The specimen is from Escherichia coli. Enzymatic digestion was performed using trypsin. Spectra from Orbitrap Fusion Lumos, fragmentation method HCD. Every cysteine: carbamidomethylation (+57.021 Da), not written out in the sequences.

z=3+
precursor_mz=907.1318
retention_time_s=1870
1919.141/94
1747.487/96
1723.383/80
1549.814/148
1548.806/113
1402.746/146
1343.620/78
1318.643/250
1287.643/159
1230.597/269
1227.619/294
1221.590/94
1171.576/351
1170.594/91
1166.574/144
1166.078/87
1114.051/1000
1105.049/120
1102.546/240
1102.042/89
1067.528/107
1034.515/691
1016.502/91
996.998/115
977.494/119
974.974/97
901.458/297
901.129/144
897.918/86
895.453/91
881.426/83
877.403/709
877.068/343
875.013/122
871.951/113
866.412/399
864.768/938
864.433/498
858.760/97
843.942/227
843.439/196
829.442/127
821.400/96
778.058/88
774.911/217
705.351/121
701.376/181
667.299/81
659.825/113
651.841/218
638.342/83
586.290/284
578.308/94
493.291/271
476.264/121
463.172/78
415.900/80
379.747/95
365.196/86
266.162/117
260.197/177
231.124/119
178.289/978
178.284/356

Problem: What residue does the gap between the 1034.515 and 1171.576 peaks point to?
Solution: The gap equals 137.061 and corresponds to histidine (H), which has a residue mass of 137.059.

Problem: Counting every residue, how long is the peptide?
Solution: Peptide length = 25 residues.

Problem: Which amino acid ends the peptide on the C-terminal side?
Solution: K (lysine).

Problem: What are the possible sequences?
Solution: KHNLPHNSLNFVFHGGSGSTAQEIK 99%

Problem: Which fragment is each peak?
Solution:
1114.051	y21(2+)
864.768	y24(3+) 13C
1034.515	y11
864.433	y24(3+)
1171.576	y12
901.458	precursor-NH3(3+)
1227.619	y23(2+)
586.290	y12(2+)
493.291	b4
1230.597	b23(2+)
1318.643	y13
843.942	b14(2+) 13C
651.841	b11(2+)
774.911	b13(2+)
843.439	b14(2+)
701.376	b12(2+)
260.197	y2
1287.643	y24-NH3(2+)
1549.814	b13 13C
1166.574	b22(2+) 13C
901.129	precursor-H2O(3+)
476.264	b4-NH3
1105.049	y21-H2O(2+)
977.494	y10
266.162	b2
996.998	y19(2+)
659.825	y13(2+)
871.951	b15(2+)
1548.806	b13
578.308	b10(2+)
1221.590	b23-H2O(2+)
1170.594	y22(2+)
1016.502	y11-H2O
1102.042	b21(2+)
1166.078	b22(2+)
365.196	internal-HNL